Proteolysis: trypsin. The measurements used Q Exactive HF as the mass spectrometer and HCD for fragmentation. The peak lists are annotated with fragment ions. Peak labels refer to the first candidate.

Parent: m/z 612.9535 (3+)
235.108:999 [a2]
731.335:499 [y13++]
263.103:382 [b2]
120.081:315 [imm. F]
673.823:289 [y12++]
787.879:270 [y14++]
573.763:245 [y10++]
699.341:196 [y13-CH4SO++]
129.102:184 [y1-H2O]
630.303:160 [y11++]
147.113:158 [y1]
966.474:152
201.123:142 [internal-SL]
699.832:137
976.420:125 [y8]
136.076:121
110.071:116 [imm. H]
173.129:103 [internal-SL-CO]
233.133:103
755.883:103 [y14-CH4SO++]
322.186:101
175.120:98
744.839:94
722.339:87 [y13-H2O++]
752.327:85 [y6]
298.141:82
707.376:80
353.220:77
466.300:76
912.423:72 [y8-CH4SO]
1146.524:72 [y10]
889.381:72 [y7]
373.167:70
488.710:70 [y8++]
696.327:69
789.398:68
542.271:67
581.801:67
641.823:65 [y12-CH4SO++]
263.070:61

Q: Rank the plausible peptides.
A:
* DFIDSLGLSHEQNM(ox)SK (prob. 0.99)

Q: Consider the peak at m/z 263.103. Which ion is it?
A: Identity of m/z 263.103: b2 - the first 2 residues (DF), charge 1+.

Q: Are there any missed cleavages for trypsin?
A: No, none.

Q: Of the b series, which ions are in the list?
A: b2.